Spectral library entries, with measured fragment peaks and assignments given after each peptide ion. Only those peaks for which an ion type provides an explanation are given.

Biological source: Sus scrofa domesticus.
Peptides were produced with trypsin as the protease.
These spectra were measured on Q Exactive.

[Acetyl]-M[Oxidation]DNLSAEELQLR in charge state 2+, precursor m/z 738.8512
101.071 : 7 Imm-Q
102.055 : 10 Imm-E
158.093 : 4 y1-NH3
162.058 : 7 a1
173.128 : 3 internal LS-CO
175.119 : 23 y1
190.053 : 100 b1
200.139 : 4 internal NL-CO
201.087 : 6 internal AE
201.123 : 4 internal LS
202.081 : 7 internal DN-CO
215.139 : 4 internal EL-CO
228.134 : 6 internal NL
230.077 : 16 internal DN
241.082 : 3 b2-CH4SO
243.134 : 3 internal EL
288.203 : 10 y2
305.080 : 8 b2
343.162 : 5 internal DNL
355.125 : 5 b3-CH4SO
391.128 : 7 a3
416.262 : 12 y3
419.124 : 16 b3
468.208 : 10 b4-CH4SO
529.346 : 15 y4
532.207 : 21 b4
602.214 : 4 b5-NH3
658.391 : 17 y5
769.423 : 4 y6-H2O
787.432 : 20 y6
858.468 : 37 y7
927.493 : 4 y8-H2O
945.499 : 78 y8
1058.585 : 13 y9
1172.630 : 5 y10
1270.629 : 7 y11-NH3
1287.654 : 13 y11
Confidence: 0.99

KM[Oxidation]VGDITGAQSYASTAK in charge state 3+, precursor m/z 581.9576
101.071 : 62 Imm-Q
129.066 : 21 internal GA
129.102 : 43 y1-H2O
130.086 : 16 y1-NH3
136.076 : 60 Imm-Y
147.113 : 30 y1
159.076 : 18 internal TG
200.102 : 8 internal AQ
201.122 : 5 y2-NH3
218.150 : 26 y2
223.107 : 19 internal SY-CO
251.103 : 16 internal SY
257.125 : 6 internal GAQ
319.196 : 18 y3
322.139 : 31 internal SYA
372.190 : 30 b7-H2O++
375.208 : 7 b3
400.701 : 10 b8-H2O++
406.229 : 52 y4
419.207 : 18 y8-H2O++
477.264 : 67 y5
483.256 : 8 b5-CH4SO
547.253 : 73 b5
596.341 : 7 b6-CH4SO
640.329 : 52 y6
660.335 : 37 b6
709.347 : 7 y7-H2O
727.361 : 100 y7
761.380 : 8 b7
818.403 : 46 b8
838.386 : 44 y8-NH3
855.418 : 26 y8
983.463 : 23 y10
Confidence: 0.99

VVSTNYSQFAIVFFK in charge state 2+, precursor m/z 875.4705
101.071 : 22 Imm-Q
120.081 : 97 Imm-F
129.102 : 89 y1-H2O
130.087 : 20 y1-NH3
136.076 : 46 Imm-Y
147.113 : 39 y1
157.133 : 9 internal AI-CO
169.097 : 17 internal VS-H2O
171.149 : 100 a2
185.128 : 9 internal AI
185.165 : 13 internal IV-CO
187.108 : 13 internal VS
199.144 : 49 b2
213.159 : 12 internal IV
216.098 : 17 internal TN
268.166 : 15 b3-H2O
286.176 : 9 b3
294.181 : 30 y2
303.130 : 8 internal STN
332.197 : 9 internal FAI
434.202 : 10 internal SQFA
441.251 : 40 y3
540.318 : 37 y4
653.406 : 18 y5
724.445 : 15 y6
871.513 : 19 y7
999.573 : 12 y8
1086.602 : 36 y9
1249.667 : 11 y10
1363.711 : 9 y11
Confidence: 0.90